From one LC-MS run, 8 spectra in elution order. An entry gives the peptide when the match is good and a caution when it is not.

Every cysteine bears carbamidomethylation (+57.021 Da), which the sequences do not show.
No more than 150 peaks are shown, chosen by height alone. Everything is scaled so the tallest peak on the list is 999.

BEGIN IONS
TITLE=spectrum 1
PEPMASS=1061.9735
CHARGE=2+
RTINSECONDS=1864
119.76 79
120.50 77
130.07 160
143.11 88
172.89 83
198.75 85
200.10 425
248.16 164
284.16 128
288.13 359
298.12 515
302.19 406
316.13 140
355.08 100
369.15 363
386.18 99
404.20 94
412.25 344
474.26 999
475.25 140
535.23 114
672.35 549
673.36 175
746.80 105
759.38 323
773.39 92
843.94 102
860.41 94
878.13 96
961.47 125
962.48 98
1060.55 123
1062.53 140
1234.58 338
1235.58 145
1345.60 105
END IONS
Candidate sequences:
- EWAQMNQGTDTTSPTPETK isolated at M+1 85%
PTMs: none; Formula: C88H136N24O35S; Bonds covered: 7 of 18; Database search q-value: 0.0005; Precursor neutral mass: 2121.932 Da (M+1 peak); Stretches of unproven order: E1-W2, A3-Q7, G8-D10, P14-T15, P16-E17, T18-K19
Peak identities: 200.10 = AQ internal | 248.16 = y2 | 288.13 = a2 | 298.12 = b2-H2O | 316.13 = b2 | 369.15 = b3-H2O | 386.18 = WAQ internal | 474.26 = y4 | 672.35 = y6 | 673.36 = y6 isotope | 759.38 = y7 | 961.47 = y9 | 1234.58 = y12 | 1235.58 = y12 isotope | 1345.60 = y13-NH3

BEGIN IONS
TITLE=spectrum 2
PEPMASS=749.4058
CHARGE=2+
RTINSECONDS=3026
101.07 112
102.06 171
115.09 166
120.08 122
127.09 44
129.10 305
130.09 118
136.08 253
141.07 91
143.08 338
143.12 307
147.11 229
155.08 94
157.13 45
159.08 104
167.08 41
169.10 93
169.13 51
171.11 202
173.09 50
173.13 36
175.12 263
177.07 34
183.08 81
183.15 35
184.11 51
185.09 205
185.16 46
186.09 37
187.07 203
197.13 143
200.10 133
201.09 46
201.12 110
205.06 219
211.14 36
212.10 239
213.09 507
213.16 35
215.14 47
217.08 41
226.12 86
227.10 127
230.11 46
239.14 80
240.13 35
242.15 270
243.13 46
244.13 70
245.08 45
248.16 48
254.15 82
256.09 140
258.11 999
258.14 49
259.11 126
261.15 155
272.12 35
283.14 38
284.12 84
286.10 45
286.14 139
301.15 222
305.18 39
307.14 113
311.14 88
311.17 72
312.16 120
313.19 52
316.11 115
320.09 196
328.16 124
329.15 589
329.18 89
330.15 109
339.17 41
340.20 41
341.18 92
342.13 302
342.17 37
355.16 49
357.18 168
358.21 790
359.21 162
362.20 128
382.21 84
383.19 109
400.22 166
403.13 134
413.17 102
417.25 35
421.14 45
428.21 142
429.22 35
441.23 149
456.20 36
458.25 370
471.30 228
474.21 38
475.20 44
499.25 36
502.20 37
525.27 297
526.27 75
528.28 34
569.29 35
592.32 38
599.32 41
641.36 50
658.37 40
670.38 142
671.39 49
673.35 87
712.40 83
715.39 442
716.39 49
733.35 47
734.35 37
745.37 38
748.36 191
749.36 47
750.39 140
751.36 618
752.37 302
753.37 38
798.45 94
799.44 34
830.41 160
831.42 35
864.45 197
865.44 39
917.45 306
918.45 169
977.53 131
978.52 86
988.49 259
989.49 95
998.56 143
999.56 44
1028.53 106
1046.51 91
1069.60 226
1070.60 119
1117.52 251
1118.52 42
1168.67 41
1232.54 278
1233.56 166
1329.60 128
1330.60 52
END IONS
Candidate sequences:
- AADAVASLQAQLPNK isolated at M+1 99%
PTMs: none; Formula: C64H109N19O22; Bonds covered: 10 of 14; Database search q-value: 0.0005; Precursor neutral mass: 1496.797 Da (M+1 peak); Stretches of unproven order: S7-L8, A10-L12
Peak identities: 101.07 = imm. Q | 115.09 = a2 | 129.10 = y1-H2O | 130.09 = y1-NH3 | 143.08 = b2 | 147.11 = y1 | 230.11 = a3 | 242.15 = AVA internal | 244.13 = y2-NH3 | 258.11 = b3 | 259.11 = b3 isotope | 261.15 = y2 | 286.14 = DAV internal | 301.15 = a4 | 311.14 = b4-H2O | 311.17 = SLQ-H2O internal | 313.19 = LQA internal | 328.16 = QAQ internal | 329.15 = b4 | 329.18 = SLQ internal | 330.15 = b4 isotope | 340.20 = y3-H2O | 341.18 = y3-NH3 | 357.18 = ADAV internal | 358.21 = y3 | 428.21 = b5 | 429.22 = b5 isotope | 499.25 = b6 | 670.38 = y6 | 671.39 = y6 isotope | 798.45 = y7 | 799.44 = y7 isotope | 998.56 = y9 | 999.56 = y9 isotope | 1069.60 = y10 | 1070.60 = y10 isotope | 1168.67 = y11

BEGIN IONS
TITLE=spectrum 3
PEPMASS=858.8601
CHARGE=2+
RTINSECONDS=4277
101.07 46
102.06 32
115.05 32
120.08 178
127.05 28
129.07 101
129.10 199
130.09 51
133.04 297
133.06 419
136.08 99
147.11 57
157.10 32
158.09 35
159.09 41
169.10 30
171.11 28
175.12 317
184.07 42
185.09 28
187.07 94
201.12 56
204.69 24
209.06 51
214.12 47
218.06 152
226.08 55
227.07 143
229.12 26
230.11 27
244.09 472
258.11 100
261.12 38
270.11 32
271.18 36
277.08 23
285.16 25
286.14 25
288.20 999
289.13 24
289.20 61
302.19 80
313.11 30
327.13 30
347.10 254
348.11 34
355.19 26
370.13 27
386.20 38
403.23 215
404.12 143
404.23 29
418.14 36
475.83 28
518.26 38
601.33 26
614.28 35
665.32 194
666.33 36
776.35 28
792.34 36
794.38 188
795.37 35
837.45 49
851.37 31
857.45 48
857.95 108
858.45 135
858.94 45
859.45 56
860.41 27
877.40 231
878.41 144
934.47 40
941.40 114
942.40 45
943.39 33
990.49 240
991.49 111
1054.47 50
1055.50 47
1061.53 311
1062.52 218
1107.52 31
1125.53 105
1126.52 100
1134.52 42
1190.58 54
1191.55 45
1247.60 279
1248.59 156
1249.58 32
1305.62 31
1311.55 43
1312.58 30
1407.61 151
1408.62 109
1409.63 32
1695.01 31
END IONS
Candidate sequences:
- DQCGEALM(ox)EFDDLR isolated at M+2 99%
PTMs: oxidation on M8; Formula: C69H107N19O28S2; Bonds covered: 10 of 13; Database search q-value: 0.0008; Precursor neutral mass: 1715.706 Da (M+2 peak); Stretches of unproven order: D1-Q2, G4-E5, A6-L7
Peak identities: 101.07 = imm. Q | 102.06 = imm. E | 120.08 = imm. F | 133.04 = imm. C(cam) | 158.09 = y1-NH3 | 175.12 = y1 | 187.07 = GE internal | 201.12 = DL-CO internal | 218.06 = CG internal | 226.08 = b2-H2O | 227.07 = b2-NH3 | 229.12 = DL internal | 244.09 = b2 | 258.11 = GEA internal | 271.18 = y2-NH3 | 277.08 = M(ox)E internal | 288.20 = y2 | 289.20 = y2 isotope | 347.10 = CGE internal | 348.11 = CGE internal isotope | 386.20 = y3-NH3 | 403.23 = y3 | 404.12 = b3 | 404.23 = y3 isotope | 418.14 = CGEA internal | 518.26 = y4 | 665.32 = y5 | 666.33 = y5 isotope | 776.35 = y6-H2O | 794.38 = y6 | 877.40 = y7-CH4SO | 878.41 = y7-CH4SO isotope | 941.40 = y7 | 942.40 = y7 isotope | 990.49 = y8-CH4SO | 991.49 = y8-CH4SO isotope | 1061.53 = y9-CH4SO | 1107.52 = y9-H2O | 1125.53 = y9

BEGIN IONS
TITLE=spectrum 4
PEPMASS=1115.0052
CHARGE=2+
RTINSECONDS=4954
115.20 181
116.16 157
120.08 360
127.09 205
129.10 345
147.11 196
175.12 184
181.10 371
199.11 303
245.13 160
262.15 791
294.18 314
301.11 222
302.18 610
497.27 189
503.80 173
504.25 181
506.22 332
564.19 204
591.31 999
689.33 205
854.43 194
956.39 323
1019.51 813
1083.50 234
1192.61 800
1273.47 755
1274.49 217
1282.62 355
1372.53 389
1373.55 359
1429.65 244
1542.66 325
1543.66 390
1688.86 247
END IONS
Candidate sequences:
- GGIPTIM(ox)GLVDSDATYDEDSR isolated at M+1 90%
PTMs: oxidation on M7; Formula: C92H146N24O38S; Bonds covered: 7 of 20; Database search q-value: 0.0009; Precursor neutral mass: 2227.996 Da (M+1 peak); Stretches of unproven order: G1-M7, G8-L9, D11-D13, A14-D17, E18-D19
Peak identities: 175.12 = y1 | 262.15 = y2 | 506.22 = y4 | 956.39 = y8 | 1273.47 = y11 | 1372.53 = y12 | 1542.66 = y14 | 1543.66 = y14 isotope

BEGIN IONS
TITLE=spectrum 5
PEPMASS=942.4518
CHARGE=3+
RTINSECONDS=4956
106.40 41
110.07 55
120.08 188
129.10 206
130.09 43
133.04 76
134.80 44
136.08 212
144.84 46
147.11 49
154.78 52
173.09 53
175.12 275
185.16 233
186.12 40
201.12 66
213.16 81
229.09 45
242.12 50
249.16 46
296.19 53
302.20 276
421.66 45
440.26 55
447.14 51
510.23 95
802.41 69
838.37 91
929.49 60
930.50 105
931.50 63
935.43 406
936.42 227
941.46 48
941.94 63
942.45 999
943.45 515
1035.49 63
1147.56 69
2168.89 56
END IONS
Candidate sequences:
- IVTACVDEGLNDDKFIVPGVGDYGDR isolated at M+1 50%
- IVTACVDEGLN(deam)DDKFIVPGVGDYGDR 5%
Precursor neutral mass: 2824.334 Da (M+1 peak)
Peak identities, taking the likeliest candidate: 120.08 = imm. F | 133.04 = imm. C(cam) | 136.08 = imm. Y | 173.09 = TA internal | 175.12 = y1 | 185.16 = a2 | 201.12 = VT internal | 213.16 = b2 | 296.19 = b3-H2O | 510.23 = y4 | 838.37 = y8 | 935.43 = y9 | 1147.56 = y11

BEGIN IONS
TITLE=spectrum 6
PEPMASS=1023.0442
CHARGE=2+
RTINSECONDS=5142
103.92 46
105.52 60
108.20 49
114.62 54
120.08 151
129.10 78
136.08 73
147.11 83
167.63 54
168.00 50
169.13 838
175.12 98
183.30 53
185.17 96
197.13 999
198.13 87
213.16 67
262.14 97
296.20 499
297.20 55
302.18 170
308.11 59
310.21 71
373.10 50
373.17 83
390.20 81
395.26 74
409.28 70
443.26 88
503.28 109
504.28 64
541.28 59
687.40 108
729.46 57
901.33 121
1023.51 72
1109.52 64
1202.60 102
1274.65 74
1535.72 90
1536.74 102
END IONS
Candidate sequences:
- VLPVVFDAGTNNEALLQDK isolated at M+2 99%
PTMs: none; Formula: C91H147N23O30; Bonds covered: 10 of 18; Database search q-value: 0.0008; Precursor neutral mass: 2044.074 Da (M+2 peak); Stretches of unproven order: V1-L2, F6-A8, G9-E13, A14-L15
Peak identities: 120.08 = imm. F | 129.10 = y1-H2O | 147.11 = y1 | 185.17 = a2 | 213.16 = b2 | 262.14 = y2 | 296.20 = PVV internal | 297.20 = PVV internal isotope | 310.21 = b3 | 373.17 = y3-NH3 | 390.20 = y3 | 409.28 = b4 | 443.26 = PVVF internal | 503.28 = y4 | 504.28 = y4 isotope | 687.40 = y6 | 1202.60 = y11 | 1535.72 = y14

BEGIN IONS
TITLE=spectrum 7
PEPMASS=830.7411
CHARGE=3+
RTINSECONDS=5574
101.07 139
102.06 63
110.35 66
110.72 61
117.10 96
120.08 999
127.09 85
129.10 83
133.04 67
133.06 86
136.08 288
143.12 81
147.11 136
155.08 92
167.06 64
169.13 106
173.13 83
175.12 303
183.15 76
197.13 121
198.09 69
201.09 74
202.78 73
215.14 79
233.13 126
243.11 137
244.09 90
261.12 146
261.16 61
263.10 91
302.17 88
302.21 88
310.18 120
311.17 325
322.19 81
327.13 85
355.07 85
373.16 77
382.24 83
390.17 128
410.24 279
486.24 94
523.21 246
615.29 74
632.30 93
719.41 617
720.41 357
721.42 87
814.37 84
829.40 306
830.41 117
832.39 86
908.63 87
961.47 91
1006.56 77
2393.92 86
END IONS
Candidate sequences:
- QNFLEAEPYFDQSTVPVNVYK isolated at M+2 90%
PTMs: none; Formula: C115H166N26O36; Bonds covered: 8 of 20; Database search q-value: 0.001; Precursor neutral mass: 2489.201 Da (M+2 peak); Stretches of unproven order: Q1-N2, L4-E5, A6-E7, P8-Q12, S13-V15, P16-V19
Peak identities: 101.07 = a1 | 102.06 = imm. E | 120.08 = imm. F | 129.10 = y1-H2O | 136.08 = imm. Y | 147.11 = y1 | 169.13 = VP-CO internal | 197.13 = VP internal | 201.09 = EA internal | 233.13 = PY-CO internal | 243.11 = b2 | 244.09 = DQ internal | 261.12 = PY internal | 261.16 = FL internal | 263.10 = FD internal | 310.18 = y2 | 311.17 = PVN internal | 373.16 = b3-NH3 | 390.17 = b3 | 410.24 = VPVN internal | 486.24 = b4-NH3 | 523.21 = PYFD internal | 615.29 = b5-NH3 | 632.30 = b5 | 719.41 = y6 | 814.37 = b7-H2O | 832.39 = b7 | 1006.56 = y9

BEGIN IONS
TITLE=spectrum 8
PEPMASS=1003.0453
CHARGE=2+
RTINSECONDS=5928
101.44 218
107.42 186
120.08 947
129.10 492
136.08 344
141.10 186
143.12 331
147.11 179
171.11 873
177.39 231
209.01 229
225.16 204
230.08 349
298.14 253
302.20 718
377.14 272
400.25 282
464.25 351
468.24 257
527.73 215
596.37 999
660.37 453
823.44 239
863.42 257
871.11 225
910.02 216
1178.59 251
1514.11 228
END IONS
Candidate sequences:
- GIESVLGQGVIAGYPVLGM(ox)K isolated at M+1 75%
Precursor neutral mass: 2004.076 Da (M+1 peak)
Peak identities: 129.10 = y1-H2O | 136.08 = imm. Y | 143.12 = a2 | 147.11 = y1 | 171.11 = b2 | 400.25 = y4-CH4SO | 464.25 = y4 | 468.24 = b5-H2O | 596.37 = y6-CH4SO | 660.37 = y6 | 823.44 = y7 | 863.42 = y8-NH3

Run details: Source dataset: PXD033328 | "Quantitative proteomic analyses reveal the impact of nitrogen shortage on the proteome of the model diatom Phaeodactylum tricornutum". The sample derives from Phaeodactylum tricornutum. The enzyme used for digestion was trypsin. Recorded with HCD fragmentation (instrument: Q Exactive HF).